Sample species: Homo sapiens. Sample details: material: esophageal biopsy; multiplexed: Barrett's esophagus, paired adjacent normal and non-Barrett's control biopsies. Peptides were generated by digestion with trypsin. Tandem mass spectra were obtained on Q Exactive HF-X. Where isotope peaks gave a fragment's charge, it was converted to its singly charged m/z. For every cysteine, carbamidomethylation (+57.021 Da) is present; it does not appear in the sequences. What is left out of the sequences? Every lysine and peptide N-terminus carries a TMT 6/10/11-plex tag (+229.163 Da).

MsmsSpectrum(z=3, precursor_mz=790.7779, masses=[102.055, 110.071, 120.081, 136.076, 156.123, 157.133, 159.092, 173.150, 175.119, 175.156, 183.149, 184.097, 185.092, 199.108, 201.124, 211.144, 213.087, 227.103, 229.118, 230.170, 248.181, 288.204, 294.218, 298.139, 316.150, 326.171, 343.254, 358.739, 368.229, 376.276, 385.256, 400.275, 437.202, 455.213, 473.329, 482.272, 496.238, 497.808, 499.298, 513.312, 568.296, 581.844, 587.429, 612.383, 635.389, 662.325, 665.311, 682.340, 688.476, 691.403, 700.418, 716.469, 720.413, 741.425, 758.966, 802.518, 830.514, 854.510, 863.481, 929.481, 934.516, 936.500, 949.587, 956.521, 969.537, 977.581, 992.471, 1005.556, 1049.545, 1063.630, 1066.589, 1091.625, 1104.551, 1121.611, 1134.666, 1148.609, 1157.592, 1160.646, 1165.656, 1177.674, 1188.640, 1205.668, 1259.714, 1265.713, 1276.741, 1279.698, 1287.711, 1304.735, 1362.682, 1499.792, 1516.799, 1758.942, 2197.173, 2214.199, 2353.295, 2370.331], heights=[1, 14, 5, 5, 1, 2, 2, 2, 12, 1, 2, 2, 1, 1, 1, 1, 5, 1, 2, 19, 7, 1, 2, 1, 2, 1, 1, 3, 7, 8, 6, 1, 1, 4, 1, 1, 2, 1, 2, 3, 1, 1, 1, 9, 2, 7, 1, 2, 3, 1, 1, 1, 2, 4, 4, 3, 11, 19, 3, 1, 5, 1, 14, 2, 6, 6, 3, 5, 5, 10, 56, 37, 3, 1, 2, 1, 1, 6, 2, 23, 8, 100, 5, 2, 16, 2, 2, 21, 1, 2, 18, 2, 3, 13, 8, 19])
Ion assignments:
* 175.119 = y1 +R
* 288.204 = y2 +I
* 385.256 = y3 +P
* 499.298 = y4 +N
* 612.383 = y5 +L
* 741.425 = y6 +E
* 854.510 = y7 +L
* 969.537 = y8 +D
* 1066.589 = y9 +P
* 1165.656 = y10 +V
* 1279.698 = y11 +N
* 587.429 = b1 +K
* 294.218 = b1^2
* 716.469 = b2 +E
* 358.739 = b2^2
* 830.514 = b3 +N
* 977.581 = b4 +F
* 1091.625 = b5 +N
* 1205.668 = b6 +N
* 1304.735 = b7 +V
* 1758.942 = b11
* 368.229 = y3-17
* 482.272 = y4-17
* 1188.640 = b6-17
* 1287.711 = b7-17
* 1499.792 = b9-17
* 688.476 = a2
* 802.518 = a3
* 949.587 = a4
* 1063.630 = a5
* 1177.674 = a6
* 1276.741 = a7
* 2370.331 = precursor
* 183.149 = internal PI-28
* 185.092 = internal PD-28
* 201.124 = internal DL-28
* 211.144 = internal PI
* 213.087 = internal PD
* 229.118 = internal DL
* 326.171 = internal PDL
* 455.213 = internal PDLE
* 568.296 = internal PDLEL
* 682.340 = internal PDLELN
* 102.055 = immonium E
* 120.081 = immonium F
* 230.170 = intact tag
Matches:
- KENFNNVPDLELNPIR (prob. 0.99)
Chemical formula: C100[13C]8H174N26[15N]2O31; Calculated mass: 2369.3109 Da; Precursor mass error: +0.4 ppm; Share of listed intensity explained: 73%; Bonds covered: 15 of 15; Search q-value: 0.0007; Taxon: Homo sapiens